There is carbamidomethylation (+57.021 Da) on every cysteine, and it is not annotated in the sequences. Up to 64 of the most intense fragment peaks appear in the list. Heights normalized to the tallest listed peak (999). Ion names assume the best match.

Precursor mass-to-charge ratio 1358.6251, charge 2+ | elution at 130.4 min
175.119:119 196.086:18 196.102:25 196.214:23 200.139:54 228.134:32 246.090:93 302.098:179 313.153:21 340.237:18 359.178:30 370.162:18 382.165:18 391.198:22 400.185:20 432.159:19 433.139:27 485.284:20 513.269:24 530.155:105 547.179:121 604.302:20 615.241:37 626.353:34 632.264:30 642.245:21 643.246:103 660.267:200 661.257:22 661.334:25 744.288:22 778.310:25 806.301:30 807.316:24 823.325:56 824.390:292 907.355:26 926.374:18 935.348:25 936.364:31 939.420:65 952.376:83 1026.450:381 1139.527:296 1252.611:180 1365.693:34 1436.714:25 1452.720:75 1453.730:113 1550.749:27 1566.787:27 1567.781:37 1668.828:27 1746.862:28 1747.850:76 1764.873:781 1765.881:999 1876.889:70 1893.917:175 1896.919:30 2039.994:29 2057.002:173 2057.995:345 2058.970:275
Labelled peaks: 175.12: y1 +R | 604.30: y5 | 661.33: y6 +G | 824.39: y7 +Y | 939.42: y8 +D | 1026.45: y9 +S | 1139.53: y10 +I | 1252.61: y11 +I | 1365.69: y12 +I | 1452.72: y13 +S | 1566.79: y14 +N | 1764.87: y16 +PT | 1893.92: y17 +E | 2057.00: y18 +Y | 302.10: b3 +DGE | 433.14: b4 +M | 547.18: b5 +N | 660.27: b6 +I | 823.33: b7 +Y | 952.38: b8 +E | 1746.86: y16-H2O | 1747.85: y16-NH3 | 1876.89: y17-NH3 | 2039.99: y18-NH3 | 530.16: b5-NH3 | 642.25: b6-H2O | 643.25: b6-NH3 | 806.30: b7-NH3 | 935.35: b8-NH3 | 200.14: internal-NI-CO | 228.13: internal-NI | 246.09: internal-MN | 313.15: internal-PTN | 359.18: internal-MNI | 391.20: internal-NIY | 400.19: internal-PTNS | 513.27: internal-PTNSI | 626.35: internal-PTNSII | 1453.73: y13 13C | 1567.78: y14 13C | 1765.88: y16 13C | 2058.00: y18 13C
ID: DGEMNIYEPTNSIIISDYGSNIDR
Assignment confidence: confident, 99%
Formula: C115H178N30O44S
Calculated monoisotopic mass: 2715.2334 Da
Precursor mass error: +0.8 ppm
Explained intensity: 88%
Bond coverage: 17 of 23
Neutral mass: 2715.236 Da

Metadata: The sample: organism: Bdellovibrio bacteriovorus; material: cells; extract: whole cell extract; method: Q Exactive, HCD, 120 min gradient. The proteins underwent trypsin digestion. These are HCD spectra.